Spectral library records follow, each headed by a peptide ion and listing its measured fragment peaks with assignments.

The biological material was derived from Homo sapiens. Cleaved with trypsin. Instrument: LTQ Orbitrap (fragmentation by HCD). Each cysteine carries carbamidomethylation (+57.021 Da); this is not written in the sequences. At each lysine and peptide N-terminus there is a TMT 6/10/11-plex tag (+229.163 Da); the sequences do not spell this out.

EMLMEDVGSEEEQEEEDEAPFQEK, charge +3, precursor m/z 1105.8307
102.055	4	E immonium
217.133	8	int PF-28
230.170	10	intact tag
240.098	7	int EQ-18
241.082	16	int EE-18
245.077	7	int ED
245.128	5	int PF
258.108	9	int EQ
259.092	11	int EE
352.113	5	?
356.108	5	?
359.212	6	b1
369.140	8	int EEQ-18
370.123	6	?
373.187	4	int PFQ
376.275	25	y1
387.151	6	int EEQ
439.252	12	y5(2+)
474.772	4	y6(2+)
490.254	9	b2
498.182	4	?
505.317	22	y2
603.336	18	b3
616.349	6	y3-17
633.376	20	y3
734.376	15	b4
780.443	9	y4
863.419	15	b5
877.496	100	y5
948.533	22	y6
978.445	51	b6
1077.504	26	b7
1134.535	13	b8
1192.602	8	y8
1203.558	4	b9-18
1221.564	7	b9
1321.647	4	y9
1350.608	7	b10
1479.651	4	b11
1608.693	4	b12
Posterior probability: 99%

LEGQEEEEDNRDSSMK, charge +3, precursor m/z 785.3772
173.512	5	?
230.170	40	intact tag
289.163	6	y3-17(2+)
315.259	8	a1
343.254	15	b1
376.275	15	y1
386.177	15	int DNR
472.296	19	b2
507.318	6	y2
525.265	7	y7-17(2+)
533.779	72	y7(2+)
591.292	6	y8(2+)
594.347	11	y3
655.815	6	y9(2+)
657.382	10	b4
680.377	5	?
681.380	100	y4
720.333	7	y10(2+)
721.407	15	?
750.401	16	?
753.382	5	?
779.375	10	prec-18(3+)
779.861	11	b11(2+)
788.867	38	?
796.406	17	y5
801.379	12	?
828.866	5	b12-17(2+)
837.375	100	b12(2+)
912.427	8	?
915.465	11	b6
941.914	11	y14(2+)
944.489	5	?
1006.436	10	y15(2+)
1044.504	9	b7
1062.977	7	?
1091.499	9	?
1091.986	8	?
1098.998	14	?
1100.502	57	?
1288.572	31	b9
Posterior probability: 99%